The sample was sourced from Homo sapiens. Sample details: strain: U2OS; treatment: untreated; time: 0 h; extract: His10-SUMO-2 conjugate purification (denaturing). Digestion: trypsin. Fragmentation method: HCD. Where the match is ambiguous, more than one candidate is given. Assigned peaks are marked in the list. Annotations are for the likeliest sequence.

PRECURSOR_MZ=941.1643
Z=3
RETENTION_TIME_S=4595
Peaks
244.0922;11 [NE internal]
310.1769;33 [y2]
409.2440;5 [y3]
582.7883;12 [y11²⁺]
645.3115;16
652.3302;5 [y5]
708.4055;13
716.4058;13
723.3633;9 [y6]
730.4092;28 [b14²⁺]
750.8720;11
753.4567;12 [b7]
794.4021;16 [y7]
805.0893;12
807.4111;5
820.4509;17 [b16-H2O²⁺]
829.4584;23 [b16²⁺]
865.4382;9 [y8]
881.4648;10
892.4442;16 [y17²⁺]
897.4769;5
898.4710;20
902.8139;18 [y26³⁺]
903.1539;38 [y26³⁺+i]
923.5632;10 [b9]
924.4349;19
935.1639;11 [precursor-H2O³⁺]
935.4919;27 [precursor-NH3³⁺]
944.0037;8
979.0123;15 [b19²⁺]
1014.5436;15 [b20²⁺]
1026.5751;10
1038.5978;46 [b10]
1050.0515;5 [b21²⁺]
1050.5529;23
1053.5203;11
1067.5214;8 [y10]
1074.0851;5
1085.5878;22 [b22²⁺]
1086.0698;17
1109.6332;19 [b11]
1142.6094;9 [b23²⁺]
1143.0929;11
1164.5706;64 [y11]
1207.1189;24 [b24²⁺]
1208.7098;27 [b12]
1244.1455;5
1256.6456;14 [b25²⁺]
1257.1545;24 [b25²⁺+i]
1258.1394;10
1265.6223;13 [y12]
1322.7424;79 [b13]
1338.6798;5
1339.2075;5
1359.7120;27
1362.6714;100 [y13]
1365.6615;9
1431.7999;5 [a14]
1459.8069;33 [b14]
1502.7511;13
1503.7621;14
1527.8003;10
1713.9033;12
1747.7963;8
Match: DLRLAIALGDAVNHPTPMAAAANEVYK
Estimated confidence: confident
Other candidates: n/a
Elemental formula: C124H201N35O38S
Precursor mass error: +4.2 ppm
Bonds covered: 18 of 26
Protein match: Cytokine-like nuclear factor N-PAC (GLYR1, Q49A26)
Location: 506-532
Neutral mass: 2820.471 Da
Stretches of unproven order: L2-A7, L8-G9, M18-A19, Y26-K27